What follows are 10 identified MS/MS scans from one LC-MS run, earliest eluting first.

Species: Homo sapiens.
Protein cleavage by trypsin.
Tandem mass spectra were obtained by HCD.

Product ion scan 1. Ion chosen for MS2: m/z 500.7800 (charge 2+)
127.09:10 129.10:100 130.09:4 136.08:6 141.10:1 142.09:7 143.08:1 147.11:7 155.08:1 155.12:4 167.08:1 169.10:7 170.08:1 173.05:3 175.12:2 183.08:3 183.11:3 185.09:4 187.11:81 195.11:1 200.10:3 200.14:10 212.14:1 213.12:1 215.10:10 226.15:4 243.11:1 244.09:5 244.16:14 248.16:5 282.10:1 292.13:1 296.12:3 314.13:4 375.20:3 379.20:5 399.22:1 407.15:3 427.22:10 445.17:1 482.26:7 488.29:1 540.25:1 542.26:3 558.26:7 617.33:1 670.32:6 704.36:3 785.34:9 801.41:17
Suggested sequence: AKPSELMPK (90%)
Theoretical neutral mass: 999.5423 Da
Precursor error: +3.1 ppm
What each peak is:
129.10 y1-H2O+
801.41 y7+
244.16 y2+
200.14 b2+
147.11 y1+
379.20 b7++
130.09 y1-NH3+
226.15 y2-H2O+
704.36 y6+
375.20 y3+
183.11 b2-NH3+
488.29 y4+
617.33 y5+

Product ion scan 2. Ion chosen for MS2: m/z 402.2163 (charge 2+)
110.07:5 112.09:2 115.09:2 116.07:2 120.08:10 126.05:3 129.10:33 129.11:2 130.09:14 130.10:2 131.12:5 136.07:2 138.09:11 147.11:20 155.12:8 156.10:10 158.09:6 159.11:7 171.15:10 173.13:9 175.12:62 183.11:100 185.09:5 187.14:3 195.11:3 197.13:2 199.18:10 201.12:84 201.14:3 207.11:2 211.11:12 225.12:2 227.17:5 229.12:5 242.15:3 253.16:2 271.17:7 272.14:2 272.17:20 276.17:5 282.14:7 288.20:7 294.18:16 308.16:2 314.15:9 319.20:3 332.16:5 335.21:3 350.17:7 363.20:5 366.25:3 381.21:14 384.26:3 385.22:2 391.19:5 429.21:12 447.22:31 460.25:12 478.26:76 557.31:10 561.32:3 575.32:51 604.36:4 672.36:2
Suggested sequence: EVPPSFK (99%)
Theoretical neutral mass: 802.4225 Da
Precursor error: -5.5 ppm
What each peak is:
201.12 a2+
478.26 y4+
575.32 y5+
129.10 y1-H2O+
147.11 y1+
294.18 y2+
130.09 y1-NH3+
381.21 y3+
460.25 y4-H2O+
429.21 internal-PPSF
211.11 b2-H2O+
557.31 y5-H2O+
120.08 Imm-F
314.15 internal-PSF-H2O
282.14 internal-PPS
363.20 y3-H2O+
276.17 y2-H2O+
229.12 b2+
185.09 internal-PS
332.16 internal-PSF
195.11 internal-PP
308.16 b3-H2O+
197.13 internal-VP

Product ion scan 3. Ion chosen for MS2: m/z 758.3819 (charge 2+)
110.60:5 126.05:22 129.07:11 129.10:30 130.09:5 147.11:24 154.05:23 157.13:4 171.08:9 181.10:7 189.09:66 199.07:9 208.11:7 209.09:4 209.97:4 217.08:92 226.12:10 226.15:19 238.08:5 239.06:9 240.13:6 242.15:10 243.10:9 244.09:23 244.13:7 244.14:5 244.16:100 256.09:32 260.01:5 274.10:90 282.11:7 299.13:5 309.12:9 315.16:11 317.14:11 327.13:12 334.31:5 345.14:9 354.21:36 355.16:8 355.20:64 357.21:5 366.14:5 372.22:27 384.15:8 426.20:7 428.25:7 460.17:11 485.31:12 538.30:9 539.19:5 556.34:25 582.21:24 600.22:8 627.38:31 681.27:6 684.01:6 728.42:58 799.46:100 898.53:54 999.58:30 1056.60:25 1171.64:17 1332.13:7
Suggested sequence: SEGAN(+0.98)GTVATAAIQPK (99%)
Theoretical neutral mass: 1514.7577 Da
Precursor error: -5.5 ppm
What each peak is:
244.16 y2+
799.46 y8+
217.08 b2+
274.10 b3+
189.09 a2+
355.20 y3-NH3+
728.42 y7+
898.53 y9+
354.21 y3-H2O+
256.09 b3-H2O+
627.38 y6+
129.10 y1-H2O+
999.58 y10+
372.22 y3+
556.34 y5+
1056.60 y11+
147.11 y1+
244.09 internal-GAN(+0.98)
226.15 y2-H2O+
327.13 b4-H2O+
485.31 y4+
317.14 a4+
315.16 internal-ATAA
460.17 b5+
129.07 internal-GA
242.15 internal-IQ
226.12 internal-QP
345.14 b4+
199.07 b2-H2O+
600.22 b7-H2O+
244.13 internal-ATA
357.21 internal-TAAI
130.09 y1-NH3+

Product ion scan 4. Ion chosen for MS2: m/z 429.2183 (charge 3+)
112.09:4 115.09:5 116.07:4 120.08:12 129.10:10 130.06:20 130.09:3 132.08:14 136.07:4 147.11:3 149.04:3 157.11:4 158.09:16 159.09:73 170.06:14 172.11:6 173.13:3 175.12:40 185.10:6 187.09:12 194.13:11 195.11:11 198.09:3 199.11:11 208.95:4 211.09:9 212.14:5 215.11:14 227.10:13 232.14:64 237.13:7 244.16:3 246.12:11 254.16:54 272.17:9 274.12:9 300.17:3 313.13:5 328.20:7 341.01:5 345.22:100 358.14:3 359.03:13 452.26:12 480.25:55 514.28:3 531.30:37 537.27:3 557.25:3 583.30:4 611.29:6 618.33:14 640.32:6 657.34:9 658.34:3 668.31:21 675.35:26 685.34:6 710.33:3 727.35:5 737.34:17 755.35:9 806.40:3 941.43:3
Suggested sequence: PRPEMGSWLGR (99%)
Theoretical neutral mass: 1284.6397 Da
Precursor error: -5.2 ppm
What each peak is:
345.22 y3+
159.09 Imm-W
232.14 y2+
480.25 b4+
254.16 b2+
175.12 y1+
531.30 y4+
675.35 y6+
668.31 b6+
737.34 b7-H2O+
158.09 y1-NH3+
215.11 y2-NH3+
618.33 y5+
227.10 internal-PE
452.26 a4+
246.12 internal-SW-CO
199.11 internal-PE-CO
272.17 internal-WL-CO
755.35 b7+
657.34 y6-H2O+
274.12 internal-SW
237.13 b2-NH3+
328.20 y3-NH3+
611.29 b5+
640.32 a6+
727.35 a7+
157.11 y1-H2O+
583.30 a5+
112.09 Imm-R-NH3
300.17 internal-WL
941.43 b8+
806.40 y7+
514.28 y4-NH3+
358.14 internal-PEM

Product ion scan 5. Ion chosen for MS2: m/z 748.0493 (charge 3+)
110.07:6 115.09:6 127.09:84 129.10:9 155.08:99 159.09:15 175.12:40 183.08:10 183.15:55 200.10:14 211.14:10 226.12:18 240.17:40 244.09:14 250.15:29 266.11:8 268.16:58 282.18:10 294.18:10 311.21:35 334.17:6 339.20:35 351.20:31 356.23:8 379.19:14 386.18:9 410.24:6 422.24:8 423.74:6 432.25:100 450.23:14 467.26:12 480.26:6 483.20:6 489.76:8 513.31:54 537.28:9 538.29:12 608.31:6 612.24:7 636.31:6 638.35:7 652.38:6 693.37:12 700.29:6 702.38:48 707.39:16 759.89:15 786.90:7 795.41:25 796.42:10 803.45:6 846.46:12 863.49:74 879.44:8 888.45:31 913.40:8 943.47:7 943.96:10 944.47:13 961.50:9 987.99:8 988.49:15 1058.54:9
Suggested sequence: GPIAQWADGAISPN(+0.98)GHRPQLR (99%)
Theoretical neutral mass: 2241.1403 Da
Precursor error: -6.3 ppm
What each peak is:
432.25 y7++
155.08 b2+
127.09 a2+
863.49 y7+
268.16 b3+
183.15 internal-PI-CO
513.31 y4+
702.38 y13++
240.17 a3+
175.12 y1+
311.21 a4+
339.20 b4+
888.45 y16++
250.15 b3-H2O+
795.41 y15++
226.12 internal-PQ
159.09 Imm-W
988.49 y18++ isotope
759.89 y14++
450.23 b5-NH3+
244.09 internal-ADG
200.10 internal-AQ
467.26 b5+
846.46 y7-NH3+
693.37 y13-H2O++
538.29 y9++
211.14 internal-PI
282.18 internal-PIA
943.96 y17-NH3++
961.50 y8-NH3+
386.18 internal-AQW
1058.54 y9-NH3+
987.99 y18++
489.76 y8++
879.44 y16-H2O++
943.47 y17-H2O++
786.90 y15-NH3++
638.35 y11++
110.07 Imm-H
652.38 y5-NH3+
423.74 y7-NH3++
636.31 b6-NH3+
410.24 internal-PIAQ

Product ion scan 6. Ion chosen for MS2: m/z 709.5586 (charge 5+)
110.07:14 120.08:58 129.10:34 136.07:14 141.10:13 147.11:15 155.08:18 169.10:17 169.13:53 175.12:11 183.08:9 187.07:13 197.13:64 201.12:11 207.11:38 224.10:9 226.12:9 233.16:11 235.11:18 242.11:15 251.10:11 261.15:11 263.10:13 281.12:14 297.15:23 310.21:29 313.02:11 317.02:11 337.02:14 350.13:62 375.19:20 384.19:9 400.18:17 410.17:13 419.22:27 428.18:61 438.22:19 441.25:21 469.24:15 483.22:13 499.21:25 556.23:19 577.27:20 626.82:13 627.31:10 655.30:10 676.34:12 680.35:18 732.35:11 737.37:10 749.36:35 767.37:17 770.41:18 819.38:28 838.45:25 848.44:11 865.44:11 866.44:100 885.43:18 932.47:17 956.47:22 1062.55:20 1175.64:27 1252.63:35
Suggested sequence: RSHGLESVPVLPGSGEAGVSFDLPAQADTLHSANK (90%)
Theoretical neutral mass: 3542.7754 Da
Precursor error: -5.3 ppm
What each peak is:
866.44 b8+
350.13 internal-SFD
428.18 internal-PGSGE
120.08 Imm-F
749.36 b7-H2O+
1252.63 y12+
129.10 y1-H2O+
310.21 internal-PVL
419.22 y4+
1175.64 b11+
499.21 internal-PGSGEA
838.45 a8+
297.15 internal-PAQ
956.47 y9+
1062.55 b10+
375.19 b7-H2O++
438.22 b4+
680.35 b6+
885.43 y8+
770.41 y7+
767.37 b7+
242.11 internal-PGS
147.11 y1+
110.07 Imm-H
626.82 y12++
483.22 internal-PAQAD
848.44 b8-H2O+
261.15 y2+
732.35 y14-NH3++
384.19 b7++
224.10 internal-PGS-H2O

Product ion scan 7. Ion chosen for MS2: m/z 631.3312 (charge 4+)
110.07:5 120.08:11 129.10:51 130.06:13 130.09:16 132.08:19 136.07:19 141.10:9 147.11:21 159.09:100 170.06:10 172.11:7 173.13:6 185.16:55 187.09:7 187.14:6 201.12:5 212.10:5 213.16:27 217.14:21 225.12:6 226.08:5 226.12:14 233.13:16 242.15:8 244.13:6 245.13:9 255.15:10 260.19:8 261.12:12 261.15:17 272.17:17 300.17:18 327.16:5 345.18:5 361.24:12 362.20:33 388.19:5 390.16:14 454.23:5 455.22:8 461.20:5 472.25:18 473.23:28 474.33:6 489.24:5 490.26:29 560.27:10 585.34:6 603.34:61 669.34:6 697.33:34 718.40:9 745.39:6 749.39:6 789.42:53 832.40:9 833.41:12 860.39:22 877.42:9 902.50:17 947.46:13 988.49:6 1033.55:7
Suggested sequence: SSGRTAHYKLTSTVMLWLQTNK (99%)
Theoretical neutral mass: 2521.3111 Da
Precursor error: -6.1 ppm
What each peak is:
159.09 Imm-W
603.34 y5+
789.42 y6+
129.10 y1-H2O+
697.33 b7+
362.20 y3+
490.26 y4+
473.23 y4-NH3+
860.39 b8+
147.11 y1+
217.14 internal-ML-CO
136.07 Imm-Y
300.17 internal-LW
472.25 y4-H2O+
272.17 internal-LW-CO
902.50 y7+
261.15 y2+
130.09 y1-NH3+
560.27 b6+
245.13 internal-ML
832.40 a8+
242.15 internal-LQ
1033.55 y8+
745.39 b14++
988.49 b9+
244.13 y2-NH3+
669.34 a7+
173.13 internal-TV-CO
388.19 b4+
345.18 y3-NH3+
489.24 b5+
201.12 internal-TV
110.07 Imm-H

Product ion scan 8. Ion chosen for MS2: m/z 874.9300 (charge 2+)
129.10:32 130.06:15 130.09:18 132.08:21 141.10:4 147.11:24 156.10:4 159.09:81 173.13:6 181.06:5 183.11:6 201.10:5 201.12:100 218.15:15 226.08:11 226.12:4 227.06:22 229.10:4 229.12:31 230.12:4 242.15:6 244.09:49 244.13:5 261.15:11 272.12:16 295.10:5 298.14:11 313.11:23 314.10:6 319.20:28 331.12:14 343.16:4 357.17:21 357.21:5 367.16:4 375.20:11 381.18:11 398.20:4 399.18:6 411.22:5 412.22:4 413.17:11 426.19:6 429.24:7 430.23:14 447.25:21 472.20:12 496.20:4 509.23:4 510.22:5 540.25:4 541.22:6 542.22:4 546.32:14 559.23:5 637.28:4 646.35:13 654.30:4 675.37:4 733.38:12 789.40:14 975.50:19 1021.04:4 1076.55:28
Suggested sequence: DIQDSLTVSNEVQTAK with an M+1 precursor (90%)
Theoretical neutral mass: 1746.8636 Da
What each peak is:
201.12 a2+
244.09 internal-QD
129.10 y1-H2O+
229.12 b2+
319.20 y3+
1076.55 y10+
147.11 y1+
313.11 internal-QDS-H2O
357.17 b3+
447.25 y4+
975.50 y9+
130.09 y1-NH3+
218.15 y2+
789.40 y7+
331.12 internal-QDS
430.23 y4-NH3+
546.32 y5+
472.20 b4+
429.24 y4-H2O+
242.15 internal-IQ
541.22 b5-H2O+
559.23 b5+
654.30 b6-H2O+
343.16 internal-NEV

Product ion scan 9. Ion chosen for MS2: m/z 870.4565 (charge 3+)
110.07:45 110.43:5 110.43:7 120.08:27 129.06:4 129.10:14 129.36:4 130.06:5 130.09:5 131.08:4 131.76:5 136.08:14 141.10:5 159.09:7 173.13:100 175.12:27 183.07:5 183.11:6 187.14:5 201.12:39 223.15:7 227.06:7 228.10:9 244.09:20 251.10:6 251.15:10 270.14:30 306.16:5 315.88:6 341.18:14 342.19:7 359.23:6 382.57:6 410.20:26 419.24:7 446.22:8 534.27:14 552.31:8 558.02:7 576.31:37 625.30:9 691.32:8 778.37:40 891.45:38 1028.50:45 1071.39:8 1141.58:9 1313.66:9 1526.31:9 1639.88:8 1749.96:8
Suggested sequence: SLSASLWSLTHLTALHLSDNSLSR (90%)
Theoretical neutral mass: 2608.3609 Da
Precursor error: -5.1 ppm
What each peak is:
173.13 a2+
1028.50 y9+
110.07 Imm-H
778.37 y7+
201.12 b2+
891.45 y8+
576.31 y5+
270.14 b3-H2O+
175.12 y1+
341.18 b4-H2O+
251.15 internal-HL
1313.66 y12+
1141.58 y10+
446.22 b5+
691.32 y6+
159.09 Imm-W
223.15 internal-HL-CO
183.11 b2-H2O+

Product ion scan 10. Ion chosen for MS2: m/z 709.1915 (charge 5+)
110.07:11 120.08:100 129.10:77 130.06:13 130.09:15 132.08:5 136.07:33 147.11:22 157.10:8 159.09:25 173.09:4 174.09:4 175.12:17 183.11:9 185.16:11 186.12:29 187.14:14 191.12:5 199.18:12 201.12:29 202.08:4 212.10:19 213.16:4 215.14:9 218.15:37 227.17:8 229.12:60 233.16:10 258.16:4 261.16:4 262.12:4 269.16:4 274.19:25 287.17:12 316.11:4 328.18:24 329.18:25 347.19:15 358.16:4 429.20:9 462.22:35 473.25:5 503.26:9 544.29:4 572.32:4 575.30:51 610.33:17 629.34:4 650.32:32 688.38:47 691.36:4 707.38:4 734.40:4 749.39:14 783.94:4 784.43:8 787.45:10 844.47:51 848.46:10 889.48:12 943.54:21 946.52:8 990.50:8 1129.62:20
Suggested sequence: VEVIGKGHRGTVAYVGATLFATGKWVGVILDEAK (90%)
Theoretical neutral mass: 3540.9457 Da
Precursor error: -6.9 ppm
What each peak is:
120.08 Imm-F
129.10 y1-H2O+
229.12 b2+
844.47 y8+
575.30 y5+
688.38 y6+
218.15 y2+
462.22 y4+
136.07 Imm-Y
186.12 internal-GK
201.12 a2+
329.18 y3-H2O+
159.09 Imm-W
328.18 b3+
147.11 y1+
943.54 y9+
1129.62 y10+
347.19 y3+
130.09 y1-NH3+
187.14 internal-TL-CO
287.17 internal-TGK
889.48 b18-H2O++
199.18 internal-IL-CO
110.07 Imm-H
185.16 internal-VI-CO
787.45 y7+
233.16 internal-LF-CO
215.14 internal-TL
429.20 internal-LDEA
157.10 internal-VG
946.52 b19-NH3++
227.17 internal-IL
473.25 internal-TGKW
316.11 internal-DEA
783.94 b15++
734.40 b14++
358.16 internal-LDE
269.16 internal-TGK-H2O
261.16 internal-LF
173.09 internal-AT
213.16 internal-VI